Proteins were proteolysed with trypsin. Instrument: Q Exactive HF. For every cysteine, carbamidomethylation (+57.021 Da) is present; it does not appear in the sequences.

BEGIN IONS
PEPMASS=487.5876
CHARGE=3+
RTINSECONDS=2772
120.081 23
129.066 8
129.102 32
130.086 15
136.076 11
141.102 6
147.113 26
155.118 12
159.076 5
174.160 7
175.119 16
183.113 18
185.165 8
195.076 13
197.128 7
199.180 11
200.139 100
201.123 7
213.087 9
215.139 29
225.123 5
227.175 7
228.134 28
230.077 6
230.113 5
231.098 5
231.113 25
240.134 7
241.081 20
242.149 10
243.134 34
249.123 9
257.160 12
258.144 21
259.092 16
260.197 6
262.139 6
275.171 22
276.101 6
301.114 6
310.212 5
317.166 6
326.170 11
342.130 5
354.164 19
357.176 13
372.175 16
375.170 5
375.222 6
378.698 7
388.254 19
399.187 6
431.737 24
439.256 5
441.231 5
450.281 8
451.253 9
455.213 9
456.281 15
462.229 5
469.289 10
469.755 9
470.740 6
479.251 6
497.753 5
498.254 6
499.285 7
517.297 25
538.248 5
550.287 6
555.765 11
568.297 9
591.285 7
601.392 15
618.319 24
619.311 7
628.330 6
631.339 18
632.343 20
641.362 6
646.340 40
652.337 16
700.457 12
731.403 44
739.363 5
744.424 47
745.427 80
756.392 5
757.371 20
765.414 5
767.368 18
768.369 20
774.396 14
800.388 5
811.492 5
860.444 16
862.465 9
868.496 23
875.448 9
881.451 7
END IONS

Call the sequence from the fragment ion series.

At charge 3+, a precursor m/z of 487.5876 gives a neutral mass of 1459.741 Da.

Take water plus a proton (19.018) as the start and read the y series from the C-terminus:
y1 147.113: +128.095 = K
y2 275.171: +128.058 = Q
y3 388.254: +113.083 = L/I
y4 517.297: +129.043 = E
y5 646.340: +129.043 = E
y6 774.396: +128.056 = Q
y7 875.448: +101.052 = T
From the last y ion up to MH+: 585.30 = a gap (residues unknown)

b ladder as read from the N-terminus, with a proton (1.007) as the base:
b2 259.092: +258.085 = a gap consistent with E + E
b3 372.175: +113.083 = L/I

From b 372.175, y 875.448 and the neutral mass: 214.13 = maybe L/I + T; order not shown

What the steps support is [gap 258.085]L[gap 214.13]TQEELQK; they leave the rest open. Any L could be I.

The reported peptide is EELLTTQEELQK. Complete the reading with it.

- EE: calculated 258.085, observed 258.085
- LT: calculated 214.132, observed 214.13
The peptide's calculated mass is 1459.741 Da.

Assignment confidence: 99%
Identified fragments: y1 (147.113), y2 (275.171), y3 (388.254), y4 (517.297), y5 (646.340), y6 (774.396), y7 (875.448), b2 (259.092), b3 (372.175), y1-H2O (129.102), y1-NH3 (130.086), y2-H2O (257.160), y2-NH3 (258.144), y4-H2O (499.285), y5-H2O (628.330), y6-H2O (756.392), y6-NH3 (757.371), y6-H2O 2+ (378.698), b2-H2O (241.081), b3-H2O (354.164), b5-H2O (568.297), a2 (231.098)
Looks chimeric with: M[Oxidation]QVILLDK/2 at m/z 488.28, with y2 (262.139), b2 (276.101), b3 (375.170), y3 (375.222), y5 (601.392), y6 (700.457)